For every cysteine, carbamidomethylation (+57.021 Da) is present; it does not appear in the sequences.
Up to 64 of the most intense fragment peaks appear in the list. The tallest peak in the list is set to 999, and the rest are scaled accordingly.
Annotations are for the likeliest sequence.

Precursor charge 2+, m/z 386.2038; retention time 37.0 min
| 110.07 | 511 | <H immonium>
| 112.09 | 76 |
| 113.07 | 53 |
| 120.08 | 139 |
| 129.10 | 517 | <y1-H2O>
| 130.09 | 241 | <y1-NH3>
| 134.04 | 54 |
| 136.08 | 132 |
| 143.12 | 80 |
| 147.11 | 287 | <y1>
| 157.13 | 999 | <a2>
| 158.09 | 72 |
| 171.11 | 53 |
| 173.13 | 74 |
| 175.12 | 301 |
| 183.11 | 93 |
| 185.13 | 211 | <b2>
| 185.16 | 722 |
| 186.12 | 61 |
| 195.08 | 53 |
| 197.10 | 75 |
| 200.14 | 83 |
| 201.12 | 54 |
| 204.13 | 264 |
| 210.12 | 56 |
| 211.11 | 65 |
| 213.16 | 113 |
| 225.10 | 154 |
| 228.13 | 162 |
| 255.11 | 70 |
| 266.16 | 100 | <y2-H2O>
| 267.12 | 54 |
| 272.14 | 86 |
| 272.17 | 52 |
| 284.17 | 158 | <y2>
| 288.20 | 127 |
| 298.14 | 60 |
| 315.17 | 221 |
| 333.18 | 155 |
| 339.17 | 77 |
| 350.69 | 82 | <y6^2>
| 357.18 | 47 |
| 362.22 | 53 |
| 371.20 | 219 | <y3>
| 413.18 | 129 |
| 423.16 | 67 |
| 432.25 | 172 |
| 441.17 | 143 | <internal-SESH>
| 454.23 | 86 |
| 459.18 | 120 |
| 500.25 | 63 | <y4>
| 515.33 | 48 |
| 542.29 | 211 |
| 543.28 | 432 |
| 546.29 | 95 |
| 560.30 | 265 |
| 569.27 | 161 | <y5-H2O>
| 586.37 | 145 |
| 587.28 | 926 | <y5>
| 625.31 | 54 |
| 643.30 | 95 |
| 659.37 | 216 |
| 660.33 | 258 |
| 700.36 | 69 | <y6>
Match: ALSESHK
Reliability: very high
Runners-up: none
Mods: none
Molecular formula: C32H54N10O12
Calculated monoisotopic mass: 770.3923 Da
Precursor mass error: +1.0 ppm
Explained intensity: 42%
Backbone bonds with an ion: 6 of 6
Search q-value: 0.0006
Stretches of unproven order: none

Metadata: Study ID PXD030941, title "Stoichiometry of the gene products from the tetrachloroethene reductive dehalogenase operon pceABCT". Biological source: Dehalobacter restrictus. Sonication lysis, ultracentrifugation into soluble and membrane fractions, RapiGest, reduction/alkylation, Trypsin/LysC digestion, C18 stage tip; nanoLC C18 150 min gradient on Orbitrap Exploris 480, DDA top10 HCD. Proteins were digested with trypsin. MS2 spectra: HCD, acquired on Orbitrap Exploris 480.